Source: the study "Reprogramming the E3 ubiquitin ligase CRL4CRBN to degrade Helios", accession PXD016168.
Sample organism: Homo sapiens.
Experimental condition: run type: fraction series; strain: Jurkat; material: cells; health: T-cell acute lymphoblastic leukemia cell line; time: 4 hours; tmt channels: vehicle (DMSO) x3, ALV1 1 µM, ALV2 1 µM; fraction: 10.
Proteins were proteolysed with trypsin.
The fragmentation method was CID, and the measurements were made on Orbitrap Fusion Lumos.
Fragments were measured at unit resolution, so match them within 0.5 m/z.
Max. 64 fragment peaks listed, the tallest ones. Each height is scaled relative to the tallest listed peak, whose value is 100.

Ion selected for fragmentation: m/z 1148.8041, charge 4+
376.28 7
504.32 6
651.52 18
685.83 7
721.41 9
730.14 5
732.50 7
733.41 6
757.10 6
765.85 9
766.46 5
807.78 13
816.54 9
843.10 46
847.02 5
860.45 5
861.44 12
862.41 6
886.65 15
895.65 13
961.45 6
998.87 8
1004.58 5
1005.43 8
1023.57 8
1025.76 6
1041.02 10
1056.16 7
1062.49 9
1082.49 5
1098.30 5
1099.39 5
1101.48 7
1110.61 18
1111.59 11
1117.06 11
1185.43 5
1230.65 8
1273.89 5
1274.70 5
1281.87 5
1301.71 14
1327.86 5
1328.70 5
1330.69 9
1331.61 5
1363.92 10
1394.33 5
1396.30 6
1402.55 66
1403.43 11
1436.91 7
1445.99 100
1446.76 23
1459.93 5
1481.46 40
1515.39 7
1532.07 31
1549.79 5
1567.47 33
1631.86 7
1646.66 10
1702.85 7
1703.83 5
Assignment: [+229.1629]-AGSC[+57.0215]QQGSGPAASAATASPQLSSEIENLM[+15.9949]SQGYSYQDIQK[+229.1629]
Confidence: 99%
Other contenders: none
Chemical formula: C186[13C]8H309N51[15N]2O71S2
Calculated monoisotopic mass: 4591.1848 Da
Precursor error: +0.5 ppm
Share of listed intensity explained: 65%
Cleavages seen: 20 of 39
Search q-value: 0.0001
Neutral mass: 4591.187 Da
Peak identities:
ion	m/z
y23(2+)	1445.99
y22(2+)	1402.55
y24(2+)	1481.46
y26(2+)	1567.47
y25(2+)	1532.07
y7	1110.61
b12(2+)	651.52
b12	1301.71
b18(2+)	895.65
b6	861.44
y7 isotope	1111.59
y28(2+)	1646.66
y9	1330.69
b9	1062.49
b16(2+)	816.54
b15(2+)	765.85
b20-H2O(2+)	998.87
b11	1230.65
y6	1023.57
b8	1005.43
b17	1702.85
b29-H2O(2+)	1515.39
y1	376.28
y4	732.50
y2	504.32
b6 isotope	862.41
b5	733.41
y5	860.45
y9 isotope	1331.61
y12(2+)	847.02
b27(2+)	1394.33
b17 isotope	1703.83